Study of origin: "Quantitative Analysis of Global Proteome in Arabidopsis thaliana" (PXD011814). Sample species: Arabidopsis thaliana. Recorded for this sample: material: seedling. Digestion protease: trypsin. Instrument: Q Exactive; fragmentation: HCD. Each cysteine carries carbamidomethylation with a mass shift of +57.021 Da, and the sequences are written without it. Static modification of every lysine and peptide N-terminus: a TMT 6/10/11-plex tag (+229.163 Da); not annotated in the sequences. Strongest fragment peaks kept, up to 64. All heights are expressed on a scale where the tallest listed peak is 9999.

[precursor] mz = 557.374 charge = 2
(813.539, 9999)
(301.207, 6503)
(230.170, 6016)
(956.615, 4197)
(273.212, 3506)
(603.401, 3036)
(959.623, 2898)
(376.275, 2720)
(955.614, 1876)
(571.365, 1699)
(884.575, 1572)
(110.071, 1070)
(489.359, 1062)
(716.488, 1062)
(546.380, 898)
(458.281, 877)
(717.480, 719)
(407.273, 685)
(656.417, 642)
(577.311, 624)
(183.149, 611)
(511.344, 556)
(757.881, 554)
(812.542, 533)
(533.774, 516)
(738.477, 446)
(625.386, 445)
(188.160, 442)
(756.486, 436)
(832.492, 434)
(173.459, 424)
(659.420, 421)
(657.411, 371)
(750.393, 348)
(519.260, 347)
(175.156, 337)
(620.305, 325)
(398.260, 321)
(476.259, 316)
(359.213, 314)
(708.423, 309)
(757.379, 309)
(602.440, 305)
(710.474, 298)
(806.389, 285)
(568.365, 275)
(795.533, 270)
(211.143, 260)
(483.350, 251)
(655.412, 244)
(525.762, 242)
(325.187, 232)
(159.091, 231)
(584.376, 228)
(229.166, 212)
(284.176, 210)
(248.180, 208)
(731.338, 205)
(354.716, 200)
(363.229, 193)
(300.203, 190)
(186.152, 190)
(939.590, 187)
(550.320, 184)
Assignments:
y1 +K: 376.275
y2 +L: 489.359
y3 +G: 546.380
y4 +G: 603.401
y5 +L: 716.488
y6 +P: 813.539
y6 2+: 407.273
b1 +A: 301.207
b2 +P: 398.260
b3 +L: 511.344
b4 +G: 568.365
b5 +G: 625.386
b6 +L: 738.477
a1: 273.212
a3: 483.350
a6: 710.474
internal PL-CO: 183.149
internal PL: 211.143
internal PLGG: 325.187
cleaved tag: 230.170
Sequences that fit:
1) APLGGLK (very high)
Modifications: only the fixed ones | Formula: C46[13C]8H94N10[15N]2O12 | Theoretical neutral mass: 1112.7323 Da | Explained intensity: 59%